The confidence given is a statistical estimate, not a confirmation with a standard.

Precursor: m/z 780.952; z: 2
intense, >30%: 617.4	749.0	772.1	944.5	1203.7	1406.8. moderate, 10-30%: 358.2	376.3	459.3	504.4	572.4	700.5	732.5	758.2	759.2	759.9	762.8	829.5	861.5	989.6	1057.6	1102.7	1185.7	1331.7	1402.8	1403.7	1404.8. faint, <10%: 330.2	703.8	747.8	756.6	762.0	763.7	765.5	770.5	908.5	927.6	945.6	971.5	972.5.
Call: [TMT6plex]-QTLQEDLQK[TMT6plex]
Conf.: near certain, 99%
Runners-up: none
Modified residues: a TMT 6/10/11-plex tag on the N-terminus and a TMT 6/10/11-plex tag on K9; Molecular formula: C62[13C]8H119N15[15N]2O22; Share of listed intensity explained: 69%; Protein: RUN and FYVE domain-containing protein 2 (RUFY2, Q8WXA3); Order not fixed by the main ion series: none
Assigned peaks: [(330.2, "a_1"), (358.2, "b_1"), (376.3, "y_1"), (459.3, "b_2"), (504.4, "y_2"), (572.4, "b_3"), (617.4, "y_3"), (700.5, "b_4"), (732.5, "y_4"), (772.1, "precursor-H2O++"), (829.5, "b_5"), (861.5, "y_5"), (927.6, "b_6-NH3"), (944.5, "b_6"), (945.6, "b_6 13C"), (971.5, "y_6-H2O"), (972.5, "y_6-NH3"), (989.6, "y_6"), (1057.6, "b_7"), (1102.7, "y_7"), (1185.7, "b_8"), (1203.7, "y_8")]

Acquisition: Sample organism: Homo sapiens. Sample conditions: fraction: 18. Proteins were subjected to digestion with trypsin. Instrument: Orbitrap Fusion Lumos, CID. Low-resolution MS/MS; allow 0.5 m/z on fragment masses.